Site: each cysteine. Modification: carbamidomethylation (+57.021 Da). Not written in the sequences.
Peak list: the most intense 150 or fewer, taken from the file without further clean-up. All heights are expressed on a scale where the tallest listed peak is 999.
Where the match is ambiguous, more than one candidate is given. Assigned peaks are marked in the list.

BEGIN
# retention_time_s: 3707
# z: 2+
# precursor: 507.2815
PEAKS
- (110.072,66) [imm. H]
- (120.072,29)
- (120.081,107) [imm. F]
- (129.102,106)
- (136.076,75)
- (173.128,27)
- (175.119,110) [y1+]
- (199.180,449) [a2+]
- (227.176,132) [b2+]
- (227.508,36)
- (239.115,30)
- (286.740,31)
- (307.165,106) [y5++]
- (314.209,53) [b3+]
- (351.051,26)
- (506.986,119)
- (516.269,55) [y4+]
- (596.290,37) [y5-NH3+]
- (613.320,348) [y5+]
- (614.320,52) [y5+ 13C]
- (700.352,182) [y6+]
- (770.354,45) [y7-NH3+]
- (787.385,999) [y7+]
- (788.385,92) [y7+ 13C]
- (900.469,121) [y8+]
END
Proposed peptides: {"LLSSPGFHR": "99%"}
Theoretical neutral mass: 1012.5454 Da | Cleavages seen: 6 of 8 | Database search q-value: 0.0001 | Protein: MIOREX complex component 7 (MRX7, P53869) | Position in protein: 14-22 | Protein's organism: Saccharomyces cerevisiae | Neutral mass: 1012.548 Da | Order taken from the database: G6-H8

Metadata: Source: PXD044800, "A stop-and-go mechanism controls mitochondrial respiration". The sample derives from Saccharomyces cerevisiae. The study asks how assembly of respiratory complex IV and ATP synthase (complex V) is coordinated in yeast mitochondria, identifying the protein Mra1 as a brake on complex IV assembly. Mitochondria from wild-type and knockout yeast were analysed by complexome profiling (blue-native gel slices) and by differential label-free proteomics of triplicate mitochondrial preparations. Conditions of this sample: material: mitochondria. Enzyme: trypsin. The spectra were recorded on Orbitrap Exploris 480.